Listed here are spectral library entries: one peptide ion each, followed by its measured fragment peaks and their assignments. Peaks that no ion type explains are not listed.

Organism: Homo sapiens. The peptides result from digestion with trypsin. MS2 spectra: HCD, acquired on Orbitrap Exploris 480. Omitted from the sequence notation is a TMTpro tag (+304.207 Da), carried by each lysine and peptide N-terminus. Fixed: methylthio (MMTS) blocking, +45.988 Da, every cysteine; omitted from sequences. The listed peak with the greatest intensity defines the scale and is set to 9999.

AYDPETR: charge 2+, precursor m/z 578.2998
add_peak(502.2622, 9999) "y4"
add_peak(276.1667, 4399) "y2"
add_peak(175.1191, 4078) "y1"
add_peak(654.3416, 2287) "b3"
add_peak(305.2147, 1361) "whole tag"
add_peak(158.0926, 993) "y1-NH3"
add_peak(485.2351, 955) "y4-NH3"
add_peak(136.0758, 931) "imm Y"
add_peak(227.1028, 846) "int(PE)"
add_peak(376.2518, 693) "b1"
add_peak(259.1405, 660) "y2-NH3"
add_peak(112.0870, 591) "imm R-NH3"
add_peak(199.1079, 367) "int(PE-CO)"
add_peak(539.3165, 326) "b2"
add_peak(348.2572, 316) "a1"
add_peak(328.1506, 309) "int(PET)"
add_peak(484.2516, 226) "y4-H2O"
Confidence in the match: 0.90

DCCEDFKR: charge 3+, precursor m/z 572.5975
add_peak(120.0809, 9999) "imm F"
add_peak(305.2146, 7670) "whole tag"
add_peak(569.2380, 5968) "b2"
add_peak(377.7482, 3607) "y3++"
add_peak(962.3034, 3254) "b5"
add_peak(590.3947, 3132) "y2-NH3"
add_peak(175.1191, 2067) "y1"
add_peak(112.0870, 1501) "imm R-NH3"
Confidence in the match: 0.85

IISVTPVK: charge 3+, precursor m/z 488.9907
add_peak(451.3201, 9999) "y1"
add_peak(418.2986, 6064) "b1"
add_peak(550.3887, 4516) "y2"
add_peak(305.2148, 3859) "whole tag"
add_peak(618.4147, 3703) "b3"
add_peak(600.4044, 3398) "b3-H2O"
add_peak(647.4432, 2196) "y3"
add_peak(531.3827, 2004) "b2"
add_peak(390.3033, 1893) "a1"
add_peak(324.2250, 1042) "y3++"
add_peak(201.1236, 765) "int(IS)"
add_peak(717.4842, 732) "b4"
add_peak(699.4720, 602) "b4-H2O"
add_peak(374.7526, 395) "y4++"
Confidence in the match: 0.99

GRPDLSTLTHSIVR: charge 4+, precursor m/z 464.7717
add_peak(110.0715, 9999) "imm H"
add_peak(305.2148, 4233) "whole tag"
add_peak(175.1190, 2971) "y1"
add_peak(474.3031, 2712) "y4"
add_peak(572.8371, 927) "b8++"
add_peak(516.2940, 786) "b7++"
add_peak(611.3624, 771) "y5"
add_peak(306.1852, 716) "y5++"
add_peak(158.0928, 632) "y1-NH3"
add_peak(259.6724, 589) "b2++"
add_peak(365.7127, 580) "b4++"
Confidence in the match: 0.98

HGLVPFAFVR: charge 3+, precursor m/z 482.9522
add_peak(499.2951, 9999) "b2"
add_peak(221.6405, 9970) "b1++"
add_peak(736.4146, 8520) "y6"
add_peak(250.1510, 6391) "b2++"
add_peak(120.0809, 4440) "imm F"
add_peak(175.1191, 4431) "y1"
add_peak(639.3609, 4274) "y5"
add_peak(612.3790, 3523) "b3"
add_peak(492.2937, 3120) "y4"
add_peak(316.1663, 3069) "int(PFA)"
add_peak(217.1334, 2998) "int(PF-CO)"
add_peak(442.2736, 2553) "b1"
add_peak(305.2142, 2489) "whole tag"
add_peak(245.1291, 2235) "int(PF)"
add_peak(584.3852, 1720) "a3"
add_peak(219.1130, 1692) "int(FA)"
add_peak(110.0715, 1498) "imm H"
add_peak(306.6936, 1363) "b3++"
add_peak(257.1612, 1307) "y2-NH3"
add_peak(463.2353, 1066) "int(PFAF)"
add_peak(404.2316, 954) "y3-NH3"
add_peak(719.3897, 904) "y6-NH3"
add_peak(247.1443, 876) "int(FV)"
add_peak(219.1499, 875) "int(FV-CO)"
add_peak(414.2796, 873) "a1"
add_peak(368.7109, 752) "y6++"
add_peak(835.4821, 640) "y7"
add_peak(366.1835, 583) "int(FAF)"
Confidence in the match: 0.99